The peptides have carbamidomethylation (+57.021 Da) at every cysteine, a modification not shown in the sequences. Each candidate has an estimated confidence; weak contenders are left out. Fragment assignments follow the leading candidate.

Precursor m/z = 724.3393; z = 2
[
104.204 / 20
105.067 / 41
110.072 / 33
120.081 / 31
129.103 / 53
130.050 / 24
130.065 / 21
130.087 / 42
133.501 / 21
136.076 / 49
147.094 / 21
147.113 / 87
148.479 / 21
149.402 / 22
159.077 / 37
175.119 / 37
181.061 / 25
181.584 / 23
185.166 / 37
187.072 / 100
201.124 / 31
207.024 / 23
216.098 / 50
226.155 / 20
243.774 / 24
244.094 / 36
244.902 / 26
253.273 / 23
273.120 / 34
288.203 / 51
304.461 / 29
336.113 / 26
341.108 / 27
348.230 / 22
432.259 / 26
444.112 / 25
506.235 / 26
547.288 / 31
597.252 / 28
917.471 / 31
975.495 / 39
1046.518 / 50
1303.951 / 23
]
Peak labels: 147.113 -> y1, 432.259 -> y3, 547.288 -> y4, 917.471 -> y7, 1046.518 -> y8, 187.072 -> b2, 129.103 -> y1-H2O, 130.087 -> y1-NH3, 159.077 -> a2
Top hit: ADSQEELQDWVK [0.99]
Molecular formula: C62H94N16O24
Calculated mass: 1446.6627 Da
Precursor mass error: +0.9 ppm
Matched intensity: 32%
Bond coverage: 6 of 11
Source protein: 1-phosphatidylinositol 4,5-bisphosphate phosphodiesterase gamma-1 (PLCG1, P19174)
Location: 913-924
Species: Homo sapiens
Neutral mass: 1446.664 Da
Order taken from the database: A1-D2, S3-Q4, E6-Q8, W10-V11

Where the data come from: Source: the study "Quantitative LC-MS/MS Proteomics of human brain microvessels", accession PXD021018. The sample was prepared from Homo sapiens. Experimental condition: material: brain microvessels; extract: tryptic peptides (FASP). The peptides result from digestion with trypsin. Tandem mass spectra were obtained on Q Exactive HF by means of HCD fragmentation.